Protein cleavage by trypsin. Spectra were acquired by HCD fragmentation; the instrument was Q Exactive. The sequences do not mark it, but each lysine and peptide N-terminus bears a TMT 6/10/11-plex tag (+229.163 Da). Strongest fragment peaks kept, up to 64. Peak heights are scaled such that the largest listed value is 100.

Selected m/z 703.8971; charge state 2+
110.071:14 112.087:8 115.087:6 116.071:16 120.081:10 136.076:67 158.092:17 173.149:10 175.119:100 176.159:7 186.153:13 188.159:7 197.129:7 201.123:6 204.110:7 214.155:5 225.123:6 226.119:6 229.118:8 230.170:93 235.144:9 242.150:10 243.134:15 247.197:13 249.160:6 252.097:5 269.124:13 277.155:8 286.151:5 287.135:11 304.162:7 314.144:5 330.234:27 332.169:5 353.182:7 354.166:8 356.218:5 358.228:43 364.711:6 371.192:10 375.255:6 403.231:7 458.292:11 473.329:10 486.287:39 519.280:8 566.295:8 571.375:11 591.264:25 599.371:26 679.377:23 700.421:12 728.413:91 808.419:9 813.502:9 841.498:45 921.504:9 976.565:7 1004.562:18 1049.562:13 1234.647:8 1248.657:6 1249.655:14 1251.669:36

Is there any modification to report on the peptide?
No, none to report.

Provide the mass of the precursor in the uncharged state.
It is 1405.780 Da, since (m/z − 1.00728) × 2 gives that value.

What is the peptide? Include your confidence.
QQLELYVER
Confidence in the match: secure, 99%

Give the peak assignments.
| m/z | ion |
|---|---|
| 175.119 | y(1) |
| 230.170 | cleaved tag |
| 728.413 | b(4) |
| 136.076 | imm. Y |
| 841.498 | b(5) |
| 358.228 | b(1) |
| 486.287 | b(2) |
| 330.234 | a(1) |
| 599.371 | b(3) |
| 679.377 | y(5) |
| 1004.562 | b(6) |
| 158.092 | y(1)-NH3 |
| 243.134 | internal LE |
| 1049.562 | y(8) |
| 700.421 | a(4) |
| 287.135 | y(2)-NH3 |
| 571.375 | a(3) |
| 458.292 | a(2) |
| 371.192 | internal QLE |
| 242.150 | internal QL |
| 921.504 | y(7) |
| 808.419 | y(6) |
| 813.502 | a(5) |
| 112.087 | imm. R-NH3 |
| 229.118 | internal VE |
| 566.295 | y(4) |
| 519.280 | internal LELY |
| 277.155 | internal LY |
| 976.565 | a(6) |
| 304.162 | y(2) |
| 353.182 | internal QLE-H2O |
| 403.231 | y(3) |
| 225.123 | internal LE-H2O |
| 249.160 | internal LY-CO |
| 201.123 | internal VE-CO |
| 214.155 | internal QL-CO |
| 356.218 | internal LEL |
| 286.151 | y(2)-H2O |

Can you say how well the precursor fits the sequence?
Theory gives m/z 703.8957; the error is then +2.0 ppm.

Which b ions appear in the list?
b1, b2, b3, b4, b5 and b6.

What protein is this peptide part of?
26S proteasome non-ATPase regulatory subunit 2 homolog (KIW84_073756, A0A9D4VQC8, Pisum sativum), residues 42 to 50; the same sequence is also encoded elsewhere (other genes: 1).